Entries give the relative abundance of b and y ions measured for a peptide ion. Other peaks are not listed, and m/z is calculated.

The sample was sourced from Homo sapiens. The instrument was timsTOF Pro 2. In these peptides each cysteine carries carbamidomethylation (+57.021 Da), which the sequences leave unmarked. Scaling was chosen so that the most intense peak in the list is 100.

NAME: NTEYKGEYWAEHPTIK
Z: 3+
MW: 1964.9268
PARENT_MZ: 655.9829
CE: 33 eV
M/Z, Rel. Int., Ion
298.182, 42, y_5²⁺
345.140, 46, b_3
361.245, 23, y_3
398.222, 36, y_7²⁺
458.297, 100, y_4
491.261, 18, y_8²⁺
493.217, 34, b_8²⁺
595.356, 16, y_5
665.825, 6, y_11²⁺
724.399, 13, y_6
729.872, 15, y_12²⁺
795.436, 6, y_7
803.352, 43, b_13²⁺
822.363, 8, b_7
853.876, 13, b_14²⁺
875.925, 6, y_14²⁺
926.449, 17, y_15²⁺
985.426, 59, b_8
1330.643, 13, y_11

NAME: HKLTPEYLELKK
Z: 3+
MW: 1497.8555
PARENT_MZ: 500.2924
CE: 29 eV
M/Z, Rel. Int., Ion
266.161, 68, b_2
275.208, 98, y_2
388.292, 15, y_3
435.229, 100, b_7²⁺
480.293, 88, b_4
510.292, 15, y_8²⁺
517.334, 50, y_4
617.358, 15, y_10²⁺
630.419, 56, y_5
706.388, 17, b_6
793.482, 67, y_6
869.452, 42, b_7
1111.578, 20, b_9

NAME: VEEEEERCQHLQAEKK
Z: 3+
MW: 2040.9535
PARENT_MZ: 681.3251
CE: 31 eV
M/Z, Rel. Int., Ion
229.118, 47, b_2
275.208, 13, y_2
358.161, 45, b_3
595.243, 30, b_9²⁺
603.346, 82, y_5
649.343, 71, y_10²⁺
663.773, 65, b_10²⁺
716.430, 60, y_6
720.315, 55, b_11²⁺
778.386, 27, y_12²⁺
842.907, 88, y_13²⁺
853.489, 100, y_7
884.384, 70, b_14²⁺
907.429, 58, y_14²⁺
948.431, 91, b_15²⁺
971.950, 17, y_15²⁺
1189.479, 13, b_9

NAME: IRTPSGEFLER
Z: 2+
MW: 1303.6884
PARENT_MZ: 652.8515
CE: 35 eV
M/Z, Rel. Int., Ion
564.314, 96, y_4
750.378, 63, y_6
837.410, 41, y_7
888.457, 15, b_8
934.463, 75, y_8
1001.541, 100, b_9
1035.510, 35, y_9
1130.584, 34, b_10

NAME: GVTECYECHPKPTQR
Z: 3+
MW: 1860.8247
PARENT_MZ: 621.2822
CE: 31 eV
M/Z, Rel. Int., Ion
387.187, 80, b_4
501.278, 100, y_4
512.261, 19, y_8²⁺
576.783, 85, y_9²⁺
658.314, 40, y_10²⁺
726.426, 35, y_6
738.330, 76, y_11²⁺
780.334, 35, b_13²⁺
802.851, 79, y_12²⁺
853.375, 71, y_13²⁺
863.485, 33, y_7

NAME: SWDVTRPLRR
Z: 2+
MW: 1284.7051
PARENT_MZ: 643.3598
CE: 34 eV
M/Z, Rel. Int., Ion
389.146, 60, b_3
488.214, 50, b_4
541.357, 23, y_4
745.363, 50, b_6
955.500, 100, b_8
1111.601, 94, b_9

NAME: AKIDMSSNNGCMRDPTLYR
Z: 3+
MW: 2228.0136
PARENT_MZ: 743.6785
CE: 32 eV
M/Z, Rel. Int., Ion
200.139, 100, b_2
313.223, 54, b_3
428.250, 76, b_4
559.291, 27, b_5
634.797, 28, y_10²⁺
646.323, 22, b_6
649.367, 48, y_5
691.819, 59, y_11²⁺
733.355, 36, b_7
748.840, 66, y_12²⁺
790.834, 25, b_14²⁺
792.356, 52, y_13²⁺
835.872, 27, y_14²⁺
901.393, 22, y_15²⁺
958.906, 72, y_16²⁺
1015.448, 93, y_17²⁺

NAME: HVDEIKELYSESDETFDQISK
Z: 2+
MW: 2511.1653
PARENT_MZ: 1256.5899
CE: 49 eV
M/Z, Rel. Int., Ion
481.204, 17, b_4
590.314, 64, y_5
594.288, 97, b_5
851.426, 100, b_7
1343.648, 47, b_11
1548.670, 17, y_13

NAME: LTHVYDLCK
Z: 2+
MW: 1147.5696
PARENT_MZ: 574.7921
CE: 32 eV
M/Z, Rel. Int., Ion
352.198, 14, b_3
420.228, 36, y_3
451.266, 52, b_4
614.330, 39, b_5
698.318, 100, y_5
729.357, 53, b_6
797.386, 68, y_6
934.445, 29, y_7

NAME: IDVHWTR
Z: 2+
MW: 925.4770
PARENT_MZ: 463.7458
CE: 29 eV
M/Z, Rel. Int., Ion
276.167, 10, y_2
462.246, 100, y_3
465.246, 14, b_4
599.305, 78, y_4
651.325, 16, b_5
698.373, 22, y_5
813.400, 46, y_6

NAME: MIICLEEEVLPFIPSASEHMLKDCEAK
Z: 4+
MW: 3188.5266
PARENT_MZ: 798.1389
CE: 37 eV
M/Z, Rel. Int., Ion
358.216, 44, b_3
507.223, 34, y_4
631.331, 52, b_5
760.373, 100, b_6
801.866, 37, y_14²⁺
863.429, 60, y_7
889.416, 85, b_7
931.942, 60, y_16²⁺
980.469, 79, y_17²⁺
994.470, 37, y_8
1018.458, 49, b_8
1117.527, 14, b_9

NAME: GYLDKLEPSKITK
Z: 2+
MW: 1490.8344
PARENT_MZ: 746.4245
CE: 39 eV
M/Z, Rel. Int., Ion
221.092, 34, b_2
248.160, 28, y_2
334.176, 54, b_3
361.245, 63, y_3
449.203, 55, b_4
489.340, 43, y_4
576.372, 23, y_5
577.298, 12, b_5
673.424, 100, y_6
690.382, 13, b_6
802.467, 32, y_7
819.425, 70, b_7
915.551, 47, y_8
916.477, 51, b_8
1003.509, 38, b_9
1043.646, 50, y_9
1131.604, 43, b_10
1158.673, 37, y_10
1244.688, 42, b_11
1271.757, 11, y_11
1345.736, 12, b_12